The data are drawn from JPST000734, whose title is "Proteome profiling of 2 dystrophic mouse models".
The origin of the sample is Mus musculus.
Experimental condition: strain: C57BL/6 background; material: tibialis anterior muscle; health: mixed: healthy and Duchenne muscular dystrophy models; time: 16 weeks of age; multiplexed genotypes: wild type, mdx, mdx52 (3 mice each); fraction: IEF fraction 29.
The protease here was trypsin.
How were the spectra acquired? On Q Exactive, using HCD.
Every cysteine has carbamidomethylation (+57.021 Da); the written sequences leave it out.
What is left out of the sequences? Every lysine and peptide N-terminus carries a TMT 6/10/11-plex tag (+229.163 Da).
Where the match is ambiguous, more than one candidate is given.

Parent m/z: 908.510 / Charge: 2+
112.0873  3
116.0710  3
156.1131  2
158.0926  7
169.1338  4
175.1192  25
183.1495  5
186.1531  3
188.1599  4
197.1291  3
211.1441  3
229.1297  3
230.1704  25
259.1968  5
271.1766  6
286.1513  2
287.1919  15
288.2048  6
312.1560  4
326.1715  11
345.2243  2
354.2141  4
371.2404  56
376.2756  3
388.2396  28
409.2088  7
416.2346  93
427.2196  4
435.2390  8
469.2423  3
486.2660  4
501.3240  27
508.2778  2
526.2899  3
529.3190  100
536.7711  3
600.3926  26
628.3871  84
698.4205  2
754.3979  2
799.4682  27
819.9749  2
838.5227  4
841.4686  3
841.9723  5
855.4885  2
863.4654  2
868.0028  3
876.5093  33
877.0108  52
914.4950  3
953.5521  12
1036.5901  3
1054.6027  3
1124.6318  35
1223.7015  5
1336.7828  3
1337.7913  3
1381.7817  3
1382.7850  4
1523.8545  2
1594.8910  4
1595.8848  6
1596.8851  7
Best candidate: GELVPLDTVLDM[Oxidation]LR
P(correct): 99%
PTMs: oxidation on M12; Chemical formula: C77[13C]4H139N18[15N]O25S; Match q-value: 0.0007; Species: Mus musculus; Observed mass: 1815.005 Da; Residues the ladder does not order: P5-L6, V9-D11
Peak assignments: 112.0873 is immonium R-NH3 | 158.0926 is y_1-NH3 | 169.1338 is int. VP-CO | 175.1192 is y_1 | 183.1495 is int. PL-CO | 197.1291 is int. VP | 211.1441 is int. PL | 230.1704 is whole tag | 259.1968 is a_1 | 271.1766 is y_2-NH3 | 287.1919 is b_1 | 288.2048 is y_2 | 326.1715 is int. PLD | 371.2404 is y_3-CH4SO | 388.2396 is a_2 | 416.2346 is b_2 | 427.2196 is int. PLDT | 435.2390 is y_3 | 486.2660 is y_4-CH4SO | 501.3240 is a_3 | 526.2899 is int. PLDTV | 529.3190 is b_3 | 600.3926 is a_4 | 628.3871 is b_4 | 698.4205 is y_6-CH4SO | 799.4682 is y_7-CH4SO | 838.5227 is b_6 | 863.4654 is y_7 | 876.5093 is precursor-CH4SO^2 | 877.0108 is precursor-CH4SO^2 13C | 914.4950 is y_8-CH4SO | 953.5521 is b_7 | 1036.5901 is b_8-H2O | 1054.6027 is b_8 | 1124.6318 is y_10-CH4SO | 1223.7015 is y_11-CH4SO | 1336.7828 is y_12-CH4SO | 1337.7913 is y_12-CH4SO 13C | 1381.7817 is b_11 | 1382.7850 is y_12-H2O